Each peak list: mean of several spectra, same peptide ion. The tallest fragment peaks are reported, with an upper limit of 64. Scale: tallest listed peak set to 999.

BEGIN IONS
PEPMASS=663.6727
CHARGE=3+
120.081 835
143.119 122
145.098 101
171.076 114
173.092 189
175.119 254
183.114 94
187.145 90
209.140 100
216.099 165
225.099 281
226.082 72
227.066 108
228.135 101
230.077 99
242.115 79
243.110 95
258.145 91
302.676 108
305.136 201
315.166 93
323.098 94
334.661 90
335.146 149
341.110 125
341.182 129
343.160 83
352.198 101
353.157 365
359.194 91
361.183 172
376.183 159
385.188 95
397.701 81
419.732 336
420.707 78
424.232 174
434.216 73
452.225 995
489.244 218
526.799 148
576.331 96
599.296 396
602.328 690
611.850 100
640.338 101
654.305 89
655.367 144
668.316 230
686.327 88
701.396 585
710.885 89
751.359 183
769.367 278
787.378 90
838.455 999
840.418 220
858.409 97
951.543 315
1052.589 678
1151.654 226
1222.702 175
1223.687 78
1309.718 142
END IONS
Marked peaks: 640.338: y(5), 769.367: y(6), 385.188: y(6)(2+), 840.418: y(7), 420.707: y(7)(2+), 228.135: b(2), 343.160: b(3), 258.145: y(2)-18, 751.359: y(6)-18, 376.183: y(6)-18(2+), 424.232: b(4)-18, 602.328: b(12)-17(2+), 315.166: a(3)
Putative peptide: LNDVHEAVTAVAEHVQEK (0.90)
Modified residues: none
Elemental formula: C85H137N25O30
Calculated monoisotopic mass: 1987.9963 Da
Explained intensity: 18%
Bond coverage: 5 of 17
Stretches of unproven order: L1-N2, V4-V11, H14-K18

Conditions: The sample was sourced from Escherichia coli. Fragmentation by HCD.